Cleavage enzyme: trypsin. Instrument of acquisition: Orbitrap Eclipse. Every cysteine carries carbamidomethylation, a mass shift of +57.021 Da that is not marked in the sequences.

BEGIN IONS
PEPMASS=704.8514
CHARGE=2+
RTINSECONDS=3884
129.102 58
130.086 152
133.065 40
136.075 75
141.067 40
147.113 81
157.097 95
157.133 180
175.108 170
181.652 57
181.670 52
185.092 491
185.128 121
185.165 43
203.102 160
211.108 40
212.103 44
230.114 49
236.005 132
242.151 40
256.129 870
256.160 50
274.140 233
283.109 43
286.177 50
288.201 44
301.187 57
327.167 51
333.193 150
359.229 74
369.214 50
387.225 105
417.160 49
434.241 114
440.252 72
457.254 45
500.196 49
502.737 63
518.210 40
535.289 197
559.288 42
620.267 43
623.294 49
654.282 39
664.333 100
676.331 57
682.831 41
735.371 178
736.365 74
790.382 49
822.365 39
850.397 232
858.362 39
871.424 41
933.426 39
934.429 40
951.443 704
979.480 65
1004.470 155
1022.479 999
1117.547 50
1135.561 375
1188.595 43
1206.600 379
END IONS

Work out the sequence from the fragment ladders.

Precursor m/z 704.8514, charge 2+, neutral mass 1407.688 Da.

From a start of water plus a proton (19.018), the y ions read from the C-terminal end:
y1 147.113: +128.095 = K
y2 333.193: +186.080 = W
y3 434.241: +101.048 = T
y4 535.289: +101.048 = T
y5 664.333: +129.044 = E
y6 735.371: +71.038 = A
y7 850.397: +115.026 = D
y8 951.443: +101.046 = T
y9 1022.479: +71.036 = A
y10 1135.561: +113.082 = L/I
y11 1206.600: +71.039 = A
From the final y ion to the whole peptide (MH+): 202.10 = a gap that could be A + M, or T + T

b ions in order from the N-terminus, measured from a proton (1.007):
b2 203.102: +202.095 = a gap that could be A + M, or T + T
b3 274.140: +71.038 = A
b4 387.225: +113.085 = L/I

Sequence with mass gaps: (202.095 Da)ALATDAETTWK. Any L could be I.

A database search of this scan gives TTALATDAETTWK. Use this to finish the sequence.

202.095: TT, 202.095 by calculation
The whole peptide comes to 1407.688 Da, against 1407.688 measured.

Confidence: 99%
Peak labels: 1022.479 -> y(9), 256.129 -> b(3)-18, 951.443 -> y(8), 185.092 -> b(2)-18, 1206.600 -> y(11), 1135.561 -> y(10), 274.140 -> b(3), 850.397 -> y(7), 535.289 -> y(4), 157.133 -> int(AL-28), 735.371 -> y(6), 175.108 -> a(2), 203.102 -> b(2), 1004.470 -> y(9)-18, 130.086 -> y(1)-17, 333.193 -> y(2), 185.128 -> int(AL), 434.241 -> y(3), 387.225 -> b(4), 664.333 -> y(5), 147.113 -> y(1), 359.229 -> a(4), 440.252 -> b(5)-18, 502.737 -> y(9)-18^2+, 129.102 -> y(1)-18, 286.177 -> int(TAL), 369.214 -> b(4)-18, 1117.547 -> y(10)-18, 417.160 -> int(TDAE), 1188.595 -> y(11)-18, 559.288 -> y(10)-18^2+, 934.429 -> y(8)-18 isotope, 933.426 -> y(8)-18